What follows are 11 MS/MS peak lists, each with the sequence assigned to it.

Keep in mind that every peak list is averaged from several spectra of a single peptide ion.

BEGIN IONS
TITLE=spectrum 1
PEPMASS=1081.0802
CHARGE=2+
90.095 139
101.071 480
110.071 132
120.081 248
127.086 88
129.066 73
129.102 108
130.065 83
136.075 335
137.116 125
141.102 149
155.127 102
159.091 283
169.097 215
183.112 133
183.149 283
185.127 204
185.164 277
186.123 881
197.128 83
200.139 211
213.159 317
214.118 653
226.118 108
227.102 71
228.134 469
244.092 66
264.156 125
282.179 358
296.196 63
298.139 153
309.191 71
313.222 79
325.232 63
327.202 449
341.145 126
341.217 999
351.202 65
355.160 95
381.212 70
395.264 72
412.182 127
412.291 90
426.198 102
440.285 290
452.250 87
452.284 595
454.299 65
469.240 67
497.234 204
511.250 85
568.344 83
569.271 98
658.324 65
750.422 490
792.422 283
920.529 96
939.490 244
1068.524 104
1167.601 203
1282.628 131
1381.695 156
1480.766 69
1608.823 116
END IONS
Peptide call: NVLQPIGWDAFGLPAEGAAVK[Label:13C(6)15N(2)]
Confidence: 90%
Fragment assignments: {"155.13": "y1", "325.23": "y3", "750.42": "y8", "920.53": "y10", "214.12": "b2", "327.20": "b3", "137.12": "y1-H2O", "452.25": "y10-NH3^2+", "309.19": "b3-H2O", "186.12": "a2", "282.18": "int LPA", "298.14": "int PAE", "341.22": "int VLQ", "355.16": "int PAEG", "426.20": "int PAEGA", "452.28": "int LQPI", "497.23": "int PAEGAA", "569.27": "int PIGWD", "101.07": "imm. Q", "120.08": "imm. F", "159.09": "imm. W"}

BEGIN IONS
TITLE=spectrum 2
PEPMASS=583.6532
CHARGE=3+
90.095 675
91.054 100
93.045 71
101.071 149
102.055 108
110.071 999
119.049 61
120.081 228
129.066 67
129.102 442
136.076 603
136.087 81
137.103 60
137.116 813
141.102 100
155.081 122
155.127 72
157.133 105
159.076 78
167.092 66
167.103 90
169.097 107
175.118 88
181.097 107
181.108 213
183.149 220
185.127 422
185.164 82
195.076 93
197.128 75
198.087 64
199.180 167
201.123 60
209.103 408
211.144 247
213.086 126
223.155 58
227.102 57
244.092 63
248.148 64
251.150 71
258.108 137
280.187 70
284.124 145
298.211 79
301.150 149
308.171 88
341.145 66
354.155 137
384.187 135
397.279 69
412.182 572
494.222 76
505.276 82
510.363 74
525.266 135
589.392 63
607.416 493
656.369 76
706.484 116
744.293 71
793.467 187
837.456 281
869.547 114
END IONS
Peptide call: HAYGEGEK[Label:13C(6)15N(2)]YVPLVLR[Label:13C(6)15N(4)]
Confidence: 99%
Fragment assignments: {"185.13": "y1", "298.21": "y2", "397.28": "y3", "510.36": "y4", "607.42": "y5", "706.48": "y6", "869.55": "y7", "209.10": "b2", "744.29": "b7", "354.16": "b3-H2O", "181.11": "a2", "244.09": "int GEG", "102.06": "imm. E", "110.07": "imm. H", "136.08": "imm. Y"}

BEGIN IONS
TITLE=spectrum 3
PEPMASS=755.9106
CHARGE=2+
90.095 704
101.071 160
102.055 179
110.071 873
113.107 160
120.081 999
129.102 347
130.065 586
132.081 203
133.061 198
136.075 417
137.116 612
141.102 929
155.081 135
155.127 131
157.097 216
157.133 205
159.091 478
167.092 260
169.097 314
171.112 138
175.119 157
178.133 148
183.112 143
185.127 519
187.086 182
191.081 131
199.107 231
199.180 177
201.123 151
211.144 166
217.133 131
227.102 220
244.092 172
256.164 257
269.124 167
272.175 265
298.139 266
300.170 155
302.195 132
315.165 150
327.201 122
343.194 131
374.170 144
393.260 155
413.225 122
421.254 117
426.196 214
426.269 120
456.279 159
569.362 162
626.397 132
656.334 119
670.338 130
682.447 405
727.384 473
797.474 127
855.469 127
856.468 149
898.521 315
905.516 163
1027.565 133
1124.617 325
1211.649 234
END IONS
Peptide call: IWSPETDLLLASR[Label:13C(6)15N(4)]
Confidence: 99%
Fragment assignments: {"185.13": "y1", "343.19": "y3", "456.28": "y4", "569.36": "y5", "682.45": "y6", "797.47": "y7", "898.52": "y8", "1027.57": "y9", "1124.62": "y10", "1211.65": "y11", "300.17": "b2", "272.18": "a2", "102.06": "imm. E", "159.09": "imm. W"}

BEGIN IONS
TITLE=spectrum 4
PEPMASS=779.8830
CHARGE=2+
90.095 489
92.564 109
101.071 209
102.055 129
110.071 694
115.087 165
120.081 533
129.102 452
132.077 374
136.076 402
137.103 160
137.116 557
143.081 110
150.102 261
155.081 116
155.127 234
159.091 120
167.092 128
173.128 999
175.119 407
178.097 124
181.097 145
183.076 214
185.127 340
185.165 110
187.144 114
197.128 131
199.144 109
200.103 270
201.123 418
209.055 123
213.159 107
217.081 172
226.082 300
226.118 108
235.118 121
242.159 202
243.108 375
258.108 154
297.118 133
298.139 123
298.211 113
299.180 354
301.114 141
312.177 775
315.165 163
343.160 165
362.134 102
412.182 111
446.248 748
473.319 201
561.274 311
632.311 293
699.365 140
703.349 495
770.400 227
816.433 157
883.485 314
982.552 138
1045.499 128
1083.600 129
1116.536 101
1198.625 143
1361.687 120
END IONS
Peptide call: SLNQANDIAADFGSK[Label:13C(6)15N(2)]
Confidence: 99%
Fragment assignments: {"155.13": "y1", "242.16": "y2", "299.18": "y3", "446.25": "y4", "561.27": "y5", "632.31": "y6", "703.35": "y7", "816.43": "y8", "1045.50": "y10", "1116.54": "y11", "201.12": "b2", "315.17": "b3", "137.12": "y1-H2O", "298.14": "b3-NH3", "173.13": "a2", "258.11": "int AAD", "301.11": "int AND", "343.16": "int NDI", "101.07": "imm. Q", "120.08": "imm. F"}

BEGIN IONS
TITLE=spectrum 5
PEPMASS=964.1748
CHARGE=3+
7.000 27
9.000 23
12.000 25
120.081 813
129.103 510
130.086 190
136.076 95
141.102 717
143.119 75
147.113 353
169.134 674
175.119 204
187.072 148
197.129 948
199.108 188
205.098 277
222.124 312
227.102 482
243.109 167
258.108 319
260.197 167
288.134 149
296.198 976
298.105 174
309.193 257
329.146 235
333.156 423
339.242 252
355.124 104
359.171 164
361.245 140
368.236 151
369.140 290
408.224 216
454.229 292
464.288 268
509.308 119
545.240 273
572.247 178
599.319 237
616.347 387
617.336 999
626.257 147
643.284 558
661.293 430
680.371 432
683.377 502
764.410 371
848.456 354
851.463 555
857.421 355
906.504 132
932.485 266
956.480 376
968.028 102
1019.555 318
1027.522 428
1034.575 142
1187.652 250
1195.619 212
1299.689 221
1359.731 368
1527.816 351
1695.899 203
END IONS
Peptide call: FGQGEAAPVVAPAPAPAPEVQTKHFTL[Dioxidation]K
Confidence: 90%
Fragment assignments: {"147.11": "y1", "906.50": "y7", "1034.58": "y8", "1359.73": "y11", "680.37": "y11^2+", "1527.82": "y13", "764.41": "y13^2+", "1695.90": "y15", "848.46": "y15^2+", "932.49": "y17^2+", "968.03": "y18^2+", "205.10": "b2", "333.16": "b3", "661.29": "b7", "857.42": "b9", "956.48": "b10", "1027.52": "b11", "1195.62": "b13", "129.10": "y1-H2O", "130.09": "y1-NH3", "572.25": "b6-H2O", "643.28": "b7-H2O", "243.11": "int GQG", "258.11": "int GEA", "296.20": "int PVV", "329.15": "int GEAA", "454.23": "int PEVQ", "464.29": "int PVVAP", "683.38": "int PEVQTK", "120.08": "imm. F"}

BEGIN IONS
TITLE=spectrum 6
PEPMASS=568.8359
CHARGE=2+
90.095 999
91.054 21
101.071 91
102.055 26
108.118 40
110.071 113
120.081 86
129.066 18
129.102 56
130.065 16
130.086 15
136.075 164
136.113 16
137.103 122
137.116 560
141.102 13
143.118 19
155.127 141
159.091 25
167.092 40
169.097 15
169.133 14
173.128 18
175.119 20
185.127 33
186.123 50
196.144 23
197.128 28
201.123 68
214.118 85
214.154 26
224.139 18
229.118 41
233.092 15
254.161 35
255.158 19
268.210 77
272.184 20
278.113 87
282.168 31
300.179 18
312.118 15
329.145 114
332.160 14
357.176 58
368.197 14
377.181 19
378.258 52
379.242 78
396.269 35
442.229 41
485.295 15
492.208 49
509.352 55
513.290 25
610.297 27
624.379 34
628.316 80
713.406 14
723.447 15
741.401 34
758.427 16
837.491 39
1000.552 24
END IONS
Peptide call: K[Label:13C(6)15N(2)]YNVDIQIK[Label:13C(6)15N(2)]
Confidence: 99%
Fragment assignments: {"155.13": "y1", "268.21": "y2", "396.27": "y3", "509.35": "y4", "624.38": "y5", "723.45": "y6", "837.49": "y7", "1000.55": "y8", "300.18": "b2", "513.29": "b4", "628.32": "b5", "741.40": "b6", "137.12": "y1-H2O", "378.26": "y3-H2O", "379.24": "y3-NH3", "282.17": "b2-H2O", "272.18": "a2", "485.30": "a4", "713.41": "a6", "329.15": "int NVD", "357.18": "int DIQ", "377.18": "int YNV", "442.23": "int NVDI", "492.21": "int YNVD", "101.07": "imm. Q", "136.08": "imm. Y"}

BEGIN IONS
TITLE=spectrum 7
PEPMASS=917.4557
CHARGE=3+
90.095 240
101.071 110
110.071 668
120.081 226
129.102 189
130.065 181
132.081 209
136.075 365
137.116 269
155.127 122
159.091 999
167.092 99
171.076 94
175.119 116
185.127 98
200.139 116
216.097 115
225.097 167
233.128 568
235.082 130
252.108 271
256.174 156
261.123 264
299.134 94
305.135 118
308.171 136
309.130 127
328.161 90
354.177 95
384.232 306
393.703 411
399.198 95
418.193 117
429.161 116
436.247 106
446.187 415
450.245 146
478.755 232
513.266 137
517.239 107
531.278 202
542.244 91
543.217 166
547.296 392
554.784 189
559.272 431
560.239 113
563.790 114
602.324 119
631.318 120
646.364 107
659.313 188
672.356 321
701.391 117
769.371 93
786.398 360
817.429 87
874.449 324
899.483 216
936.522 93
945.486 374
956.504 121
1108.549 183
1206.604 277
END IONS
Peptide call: NHGHIINIGSTAGSWPYAGGNVYGATK[Label:13C(6)15N(2)]
Confidence: 99%
Fragment assignments: {"155.13": "y1", "256.17": "y2", "384.23": "y4", "547.30": "y5", "646.36": "y6", "817.43": "y8", "874.45": "y9", "945.49": "y10", "1108.55": "y11", "252.11": "b2", "309.13": "b3", "446.19": "b4", "559.27": "b5", "672.36": "b6", "786.40": "b7", "393.70": "b7^2+", "899.48": "b8", "450.25": "b8^2+", "956.50": "b9", "478.76": "b9^2+", "137.12": "y1-H2O", "235.08": "b2-NH3", "429.16": "b4-NH3", "542.24": "b5-NH3", "769.37": "b7-NH3", "513.27": "b10-H2O^2+", "563.79": "b11-H2O^2+", "418.19": "a4", "531.28": "a5", "216.10": "int AGS", "233.13": "int PY-CO", "261.12": "int PY", "308.17": "int GHI", "328.16": "int GGNV", "560.24": "int PYAGGN", "110.07": "imm. H", "136.08": "imm. Y", "159.09": "imm. W"}

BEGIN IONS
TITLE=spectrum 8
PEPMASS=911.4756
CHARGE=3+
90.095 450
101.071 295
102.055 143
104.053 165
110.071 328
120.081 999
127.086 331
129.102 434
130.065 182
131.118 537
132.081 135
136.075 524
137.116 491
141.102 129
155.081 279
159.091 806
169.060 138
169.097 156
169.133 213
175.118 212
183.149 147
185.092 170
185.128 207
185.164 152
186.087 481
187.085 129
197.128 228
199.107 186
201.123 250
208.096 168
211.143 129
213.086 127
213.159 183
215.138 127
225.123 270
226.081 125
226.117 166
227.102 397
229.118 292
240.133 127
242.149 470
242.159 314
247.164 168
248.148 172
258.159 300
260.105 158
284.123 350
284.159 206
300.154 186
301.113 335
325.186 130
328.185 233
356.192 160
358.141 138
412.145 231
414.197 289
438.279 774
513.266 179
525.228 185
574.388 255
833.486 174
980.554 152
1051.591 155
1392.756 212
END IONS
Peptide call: LQNADLVVWVGPEMEAFMQK[Label:13C(6)15N(2)]PVSK[Label:13C(6)15N(2)]
Confidence: 90%
Fragment assignments: {"242.16": "y2", "438.28": "y4", "574.39": "y5", "833.49": "y7", "980.55": "y8", "1051.59": "y9", "242.15": "b2", "356.19": "b3", "137.12": "y1-H2O", "225.12": "b2-NH3", "525.23": "b5-NH3", "284.12": "int GPE", "284.16": "int PVS", "300.15": "int ADL", "301.11": "int NAD", "328.19": "int DLV", "358.14": "int PEM", "414.20": "int NADL", "101.07": "imm. Q", "102.06": "imm. E", "104.05": "imm. M", "120.08": "imm. F", "159.09": "imm. W"}

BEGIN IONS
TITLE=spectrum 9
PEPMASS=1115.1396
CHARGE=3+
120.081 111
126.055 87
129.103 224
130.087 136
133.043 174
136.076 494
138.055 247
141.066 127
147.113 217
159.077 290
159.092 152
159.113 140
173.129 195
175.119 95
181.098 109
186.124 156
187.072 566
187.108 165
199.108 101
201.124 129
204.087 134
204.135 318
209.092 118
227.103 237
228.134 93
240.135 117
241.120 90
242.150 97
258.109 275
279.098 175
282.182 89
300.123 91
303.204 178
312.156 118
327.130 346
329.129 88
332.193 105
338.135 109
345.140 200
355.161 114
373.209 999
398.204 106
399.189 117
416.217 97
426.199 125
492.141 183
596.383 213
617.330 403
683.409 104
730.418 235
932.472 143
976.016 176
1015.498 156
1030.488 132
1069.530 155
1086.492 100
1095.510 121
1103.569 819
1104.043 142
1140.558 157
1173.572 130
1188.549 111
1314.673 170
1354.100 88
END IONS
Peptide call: GEASVC[Carbamidomethyl]SEDWESGEEFTCTVAHSDLPFPEK
Confidence: 90%
Fragment assignments: {"147.11": "y1", "373.21": "y3", "187.11": "y3^2+", "617.33": "y5", "730.42": "y6", "932.47": "y8", "1069.53": "y9", "187.07": "b2", "258.11": "b3", "345.14": "b4", "129.10": "y1-H2O", "130.09": "y1-NH3", "327.13": "b4-H2O", "426.20": "b5-H2O", "159.08": "a2", "492.14": "int C[Carbamidomethyl]SED", "120.08": "imm. F", "133.04": "imm. C(cam)", "159.09": "imm. W"}

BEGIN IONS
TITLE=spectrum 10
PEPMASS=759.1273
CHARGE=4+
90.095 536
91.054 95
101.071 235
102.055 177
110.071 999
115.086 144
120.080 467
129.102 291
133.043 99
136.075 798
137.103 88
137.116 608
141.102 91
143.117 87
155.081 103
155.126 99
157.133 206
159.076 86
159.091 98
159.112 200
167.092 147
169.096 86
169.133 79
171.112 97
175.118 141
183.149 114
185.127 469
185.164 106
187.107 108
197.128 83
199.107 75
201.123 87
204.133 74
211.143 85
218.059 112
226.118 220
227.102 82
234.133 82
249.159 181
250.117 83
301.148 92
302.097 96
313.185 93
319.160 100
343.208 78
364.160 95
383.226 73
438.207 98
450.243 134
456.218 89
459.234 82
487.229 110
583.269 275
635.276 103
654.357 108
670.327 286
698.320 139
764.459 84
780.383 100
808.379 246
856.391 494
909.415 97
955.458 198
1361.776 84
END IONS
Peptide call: FTTHPNPNVGC[Carbamidomethyl]VIVKDGEIVGEGYHQR[Label:13C(6)15N(4)]
Confidence: 90%
Fragment assignments: {"185.13": "y1", "313.19": "y2", "450.24": "y3", "670.33": "y5", "856.39": "y7", "955.46": "y8", "319.16": "y8^3+", "487.23": "b4", "698.32": "b6", "909.42": "b8", "459.23": "a4", "301.15": "int KDG", "302.10": "int DGE", "101.07": "imm. Q", "102.06": "imm. E", "110.07": "imm. H", "120.08": "imm. F", "133.04": "imm. C(cam)", "136.08": "imm. Y"}

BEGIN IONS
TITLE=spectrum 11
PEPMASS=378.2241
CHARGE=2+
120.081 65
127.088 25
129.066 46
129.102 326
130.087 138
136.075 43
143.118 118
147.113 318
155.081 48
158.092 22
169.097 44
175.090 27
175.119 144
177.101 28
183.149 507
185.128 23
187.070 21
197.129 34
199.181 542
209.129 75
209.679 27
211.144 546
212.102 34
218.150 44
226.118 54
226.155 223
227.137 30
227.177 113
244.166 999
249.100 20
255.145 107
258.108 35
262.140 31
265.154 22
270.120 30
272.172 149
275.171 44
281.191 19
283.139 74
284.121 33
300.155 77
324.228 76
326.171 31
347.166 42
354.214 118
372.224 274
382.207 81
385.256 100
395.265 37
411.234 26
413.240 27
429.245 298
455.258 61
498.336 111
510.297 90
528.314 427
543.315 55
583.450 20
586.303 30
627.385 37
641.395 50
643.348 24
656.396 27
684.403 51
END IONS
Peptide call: AGEIIPR
Confidence: 90%
Fragment assignments: {"175.12": "y1", "272.17": "y2", "385.26": "y3", "498.34": "y4", "627.39": "y5", "684.40": "y6", "129.07": "b2", "258.11": "b3", "158.09": "y1-NH3", "255.15": "y2-NH3"}

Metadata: Sample source (organism): Escherichia coli. Method used for fragmentation: HCD.